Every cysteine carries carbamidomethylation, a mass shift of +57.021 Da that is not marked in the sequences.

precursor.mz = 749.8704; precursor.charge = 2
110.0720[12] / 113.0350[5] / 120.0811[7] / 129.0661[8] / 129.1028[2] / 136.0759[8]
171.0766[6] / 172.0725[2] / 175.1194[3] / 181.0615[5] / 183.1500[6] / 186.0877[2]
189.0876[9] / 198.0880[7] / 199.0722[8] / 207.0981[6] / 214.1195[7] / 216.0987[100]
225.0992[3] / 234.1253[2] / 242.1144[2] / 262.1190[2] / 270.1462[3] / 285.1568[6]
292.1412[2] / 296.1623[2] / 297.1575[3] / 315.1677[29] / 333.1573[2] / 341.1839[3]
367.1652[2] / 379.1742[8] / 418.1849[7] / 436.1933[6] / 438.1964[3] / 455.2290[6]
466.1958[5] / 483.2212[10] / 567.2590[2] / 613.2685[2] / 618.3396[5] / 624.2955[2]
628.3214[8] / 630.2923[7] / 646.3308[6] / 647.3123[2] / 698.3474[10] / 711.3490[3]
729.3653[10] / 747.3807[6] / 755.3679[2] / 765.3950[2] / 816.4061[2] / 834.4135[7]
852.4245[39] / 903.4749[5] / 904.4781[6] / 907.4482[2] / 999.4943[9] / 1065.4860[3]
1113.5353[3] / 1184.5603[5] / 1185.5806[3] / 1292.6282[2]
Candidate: TNVANFPGHSGPITS [very strong]
Monoisotopic mass: 1497.7212 Da; Error: +3.4 ppm; Backbone bonds with an ion: 8 of 14; Protein: Pre-mRNA-processing factor 19 (PRPF19, Q9UMS4); Taxon: Homo sapiens; Neutral mass: 1497.726 Da
Marked peaks: 110.0720 imm H | 120.0811 imm F | 186.0877 internal-AN | 189.0876 y2-H2O | 198.0880 b2-H2O | 199.0722 b2-NH3 | 207.0981 y2 | 214.1195 internal-NV | 216.0987 b2 | 225.0992 internal-HS | 234.1253 internal-NF-CO | 242.1144 internal-SGP | 262.1190 internal-NF | 285.1568 internal-NVA | 292.1412 internal-PGH | 297.1575 b3-H2O | 315.1677 b3 | 333.1573 internal-ANF | 379.1742 internal-PGHS | 436.1933 internal-PGHSG | 483.2212 b5-NH3 | 630.2923 b6-NH3 | 647.3123 b6 | 698.3474 y7 | 755.3679 y8 | 834.4135 y9-H2O | 852.4245 y9 | 999.4943 y10 | 1065.4860 b11-NH3 | 1113.5353 y11 | 1184.5603 y12 | 1292.6282 b13

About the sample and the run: The sample was taken from Homo sapiens. Ions fragmented via HCD.